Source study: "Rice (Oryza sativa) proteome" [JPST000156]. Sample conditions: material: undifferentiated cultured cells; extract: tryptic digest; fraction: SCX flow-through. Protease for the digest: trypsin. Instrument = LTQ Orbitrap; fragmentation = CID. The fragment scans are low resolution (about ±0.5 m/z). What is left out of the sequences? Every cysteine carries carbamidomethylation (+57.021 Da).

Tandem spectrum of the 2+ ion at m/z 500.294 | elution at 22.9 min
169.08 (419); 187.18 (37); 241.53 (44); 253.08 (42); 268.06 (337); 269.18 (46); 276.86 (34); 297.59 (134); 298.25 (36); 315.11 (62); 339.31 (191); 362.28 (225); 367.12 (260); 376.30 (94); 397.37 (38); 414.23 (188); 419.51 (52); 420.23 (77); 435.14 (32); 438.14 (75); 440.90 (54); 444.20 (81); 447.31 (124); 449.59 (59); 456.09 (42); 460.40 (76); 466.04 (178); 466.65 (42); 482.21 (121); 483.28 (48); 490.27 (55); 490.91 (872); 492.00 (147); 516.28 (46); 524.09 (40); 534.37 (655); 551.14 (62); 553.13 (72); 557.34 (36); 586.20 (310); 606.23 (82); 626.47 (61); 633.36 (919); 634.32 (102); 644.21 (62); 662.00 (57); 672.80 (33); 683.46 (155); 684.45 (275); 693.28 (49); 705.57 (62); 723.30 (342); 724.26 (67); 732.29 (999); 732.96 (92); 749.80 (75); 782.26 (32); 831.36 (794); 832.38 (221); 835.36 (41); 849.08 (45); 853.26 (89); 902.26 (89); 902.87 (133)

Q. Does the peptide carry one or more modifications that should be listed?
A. No, none to report.

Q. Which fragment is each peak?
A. 376.30 y4; 447.31 y5; 534.37 y6; 633.36 y7; 732.29 y8; 831.36 y9; 169.08 b2; 268.06 b3; 367.12 b4; 466.04 b5; 853.26 b10; 516.28 y6-H2O; 606.23 b7-H2O; 693.28 b8-H2O; 835.36 b10-H2O; 339.31 a4; 490.91 precursor-H2O²⁺; 634.32 y7 iso1; 832.38 y9 iso1

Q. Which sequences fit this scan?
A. PAVVVSASAAK, probability 99%

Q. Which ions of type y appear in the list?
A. y4, y5, y6, y7, y8 and y9.

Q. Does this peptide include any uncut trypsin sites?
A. There are none.

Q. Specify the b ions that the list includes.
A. b2, b3, b4, b5 and b10.